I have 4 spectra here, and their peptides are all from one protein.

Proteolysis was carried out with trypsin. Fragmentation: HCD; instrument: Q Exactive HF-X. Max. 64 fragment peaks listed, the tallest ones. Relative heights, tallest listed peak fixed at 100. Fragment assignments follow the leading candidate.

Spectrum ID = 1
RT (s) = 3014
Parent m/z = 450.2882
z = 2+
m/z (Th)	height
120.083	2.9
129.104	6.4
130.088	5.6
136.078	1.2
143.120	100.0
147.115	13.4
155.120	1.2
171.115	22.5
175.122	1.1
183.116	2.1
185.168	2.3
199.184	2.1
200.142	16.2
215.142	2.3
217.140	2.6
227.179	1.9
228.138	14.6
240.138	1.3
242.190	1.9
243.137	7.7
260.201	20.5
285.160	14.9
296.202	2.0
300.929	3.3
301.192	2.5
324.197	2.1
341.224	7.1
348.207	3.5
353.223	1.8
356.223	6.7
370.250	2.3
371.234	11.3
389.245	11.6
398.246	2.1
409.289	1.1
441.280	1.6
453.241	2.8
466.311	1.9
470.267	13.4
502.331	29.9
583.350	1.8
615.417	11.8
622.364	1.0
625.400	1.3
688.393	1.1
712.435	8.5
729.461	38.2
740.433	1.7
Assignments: 129.104 y_1-H2O | 130.088 y_1-NH3 | 143.120 a_2 | 147.115 y_1 | 171.115 b_2 | 199.184 II-CO internal | 200.142 LN-CO internal | 215.142 IE-CO internal | 227.179 II internal | 228.138 LN internal | 242.190 y_2-H2O | 243.137 IE internal | 260.201 y_2 | 285.160 b_3 | 341.224 LNI internal | 356.223 IIE internal | 370.250 a_4 | 371.234 y_3-H2O | 389.245 y_3 | 398.246 b_4 | 441.280 precursor-H2O++ | 470.267 NIIE internal | 502.331 y_4 | 615.417 y_5 | 622.364 b_6-H2O | 712.435 y_6-NH3 | 729.461 y_6
Proposed peptide: GLNIIEIK (confident, 99%)

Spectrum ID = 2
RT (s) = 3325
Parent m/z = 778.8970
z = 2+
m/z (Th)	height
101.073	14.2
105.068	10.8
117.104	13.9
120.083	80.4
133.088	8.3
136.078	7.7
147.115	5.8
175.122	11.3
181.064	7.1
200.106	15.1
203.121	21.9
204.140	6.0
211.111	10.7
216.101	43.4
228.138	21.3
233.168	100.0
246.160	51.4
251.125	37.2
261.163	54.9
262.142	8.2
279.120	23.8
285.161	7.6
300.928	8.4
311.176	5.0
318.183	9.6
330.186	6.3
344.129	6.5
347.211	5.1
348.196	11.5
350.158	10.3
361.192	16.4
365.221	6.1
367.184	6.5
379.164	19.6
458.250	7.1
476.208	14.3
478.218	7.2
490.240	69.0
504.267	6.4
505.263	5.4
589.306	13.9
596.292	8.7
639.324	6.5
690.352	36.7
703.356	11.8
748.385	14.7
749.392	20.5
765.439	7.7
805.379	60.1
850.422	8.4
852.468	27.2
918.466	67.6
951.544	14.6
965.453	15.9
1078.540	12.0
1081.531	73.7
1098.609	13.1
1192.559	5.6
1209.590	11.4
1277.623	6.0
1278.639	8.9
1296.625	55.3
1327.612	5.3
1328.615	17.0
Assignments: 101.073 imm. Q | 120.083 imm. F | 136.078 imm. Y | 175.122 y_1 | 216.101 SQ internal | 233.168 a_2 | 246.160 y_2 | 261.163 b_2 | 330.186 b_3-H2O | 348.196 b_3 | 361.192 y_3 | 379.164 SQY internal | 458.250 b_4-H2O | 589.306 y_5 | 596.292 y_10-H2O++ | 639.324 b_5 | 690.352 y_6 | 805.379 y_7 | 918.466 y_8 | 1081.531 y_9 | 1192.559 y_10-NH3 | 1209.590 y_10 | 1296.625 y_11
Proposed peptide: FLSQYLDTLDDAR (confident, 99%)
Likely interfering peptide: VQGFENMPFWNGK, 2+, precursor 777.38. Ions: 147.115 y_1 | 228.138 b_2 | 285.161 b_3 | 318.183 y_3 | 504.267 y_4 | 748.385 y_6

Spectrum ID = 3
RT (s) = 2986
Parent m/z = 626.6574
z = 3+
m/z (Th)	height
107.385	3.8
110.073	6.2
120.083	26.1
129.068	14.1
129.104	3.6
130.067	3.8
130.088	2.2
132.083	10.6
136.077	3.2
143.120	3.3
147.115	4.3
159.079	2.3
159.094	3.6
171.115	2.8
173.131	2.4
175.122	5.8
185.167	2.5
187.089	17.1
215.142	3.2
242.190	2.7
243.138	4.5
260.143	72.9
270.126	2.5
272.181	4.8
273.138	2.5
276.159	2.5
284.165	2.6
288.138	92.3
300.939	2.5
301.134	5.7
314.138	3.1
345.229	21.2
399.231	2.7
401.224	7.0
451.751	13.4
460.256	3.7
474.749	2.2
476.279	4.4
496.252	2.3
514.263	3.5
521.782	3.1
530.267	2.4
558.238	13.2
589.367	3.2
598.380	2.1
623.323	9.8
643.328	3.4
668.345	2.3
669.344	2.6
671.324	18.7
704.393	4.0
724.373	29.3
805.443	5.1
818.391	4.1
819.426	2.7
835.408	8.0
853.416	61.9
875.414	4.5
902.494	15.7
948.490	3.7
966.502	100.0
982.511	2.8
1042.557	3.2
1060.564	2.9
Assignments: 110.073 imm. H | 120.083 imm. F | 129.104 y_1-H2O | 130.088 y_1-NH3 | 136.077 imm. Y | 147.115 y_1 | 273.138 a_2 | 276.159 y_2 | 301.134 b_2 | 314.138 PTD internal | 451.751 y_8++ | 476.279 y_4 | 521.782 y_10-H2O++ | 558.238 b_4 | 589.367 y_5 | 643.328 a_5 | 671.324 b_5 | 704.393 y_6 | 805.443 y_7 | 818.391 b_6 | 875.414 b_7 | 902.494 y_8 | 1042.557 y_10-H2O | 1060.564 y_10
Proposed peptide: HYEQLFGTPTDISIEK (confident, 99%)
Likely interfering peptide: TWIETYDGLR, 2+, precursor 627.32. Ions: 175.122 y_1 | 288.138 b_2 | 345.229 y_3 | 401.224 b_3 | 460.256 y_4 | 530.267 b_4 | 623.323 y_5 | 724.373 y_6 | 853.416 y_7 | 966.502 y_8

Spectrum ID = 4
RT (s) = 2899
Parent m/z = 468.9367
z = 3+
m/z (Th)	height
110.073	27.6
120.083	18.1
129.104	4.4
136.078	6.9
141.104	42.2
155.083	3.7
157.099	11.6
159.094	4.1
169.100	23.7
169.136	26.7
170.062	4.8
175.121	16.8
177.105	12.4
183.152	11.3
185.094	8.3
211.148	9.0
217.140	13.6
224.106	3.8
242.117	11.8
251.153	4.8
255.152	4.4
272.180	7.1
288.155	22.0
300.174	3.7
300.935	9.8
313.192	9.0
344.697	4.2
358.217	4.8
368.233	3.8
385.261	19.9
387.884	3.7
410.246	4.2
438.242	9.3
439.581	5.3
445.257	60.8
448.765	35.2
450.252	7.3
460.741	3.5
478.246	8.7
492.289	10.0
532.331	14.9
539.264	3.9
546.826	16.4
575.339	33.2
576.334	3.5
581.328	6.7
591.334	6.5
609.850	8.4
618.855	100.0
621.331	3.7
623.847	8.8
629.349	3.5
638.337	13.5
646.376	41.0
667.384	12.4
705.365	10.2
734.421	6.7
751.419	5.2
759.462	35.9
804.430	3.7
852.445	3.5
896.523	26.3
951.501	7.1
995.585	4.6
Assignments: 110.073 imm. H | 120.083 imm. F | 141.104 a_2 | 155.083 GP internal | 157.099 PS-CO internal | 169.100 b_2 | 175.121 y_1 | 183.152 PL-CO internal | 185.094 PS internal | 211.148 PL internal | 224.106 PSG-H2O internal | 242.117 PSG internal | 251.153 HL internal | 358.217 FPL internal | 368.233 y_3-NH3 | 385.261 y_3 | 438.242 PSGPV internal | 445.257 y_12+++ | 448.765 y_7++ | 532.331 y_4 | 546.826 y_9++ | 575.339 y_10++ | 609.850 y_11-H2O++ | 618.855 y_11++ | 629.349 y_5-NH3 | 646.376 y_5 | 667.384 y_12++ | 759.462 y_6 | 896.523 y_7 | 995.585 y_8
Proposed peptide: APSGPVHLNFPLR (confident, 99%)

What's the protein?
2-succinyl-5-enolpyruvyl-6-hydroxy-3-cyclohexene-1-carboxylate synthase (menD, A0A1D2LSD9, Brochothrix thermosphacta).

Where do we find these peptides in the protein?
APSGPVHLNFPLR (164-176), FLSQYLDTLDDAR (302-314), HYEQLFGTPTDISIEK (503-518), GLNIIEIK (548-555).

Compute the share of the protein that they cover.
Covered residues: 50/581 (9%).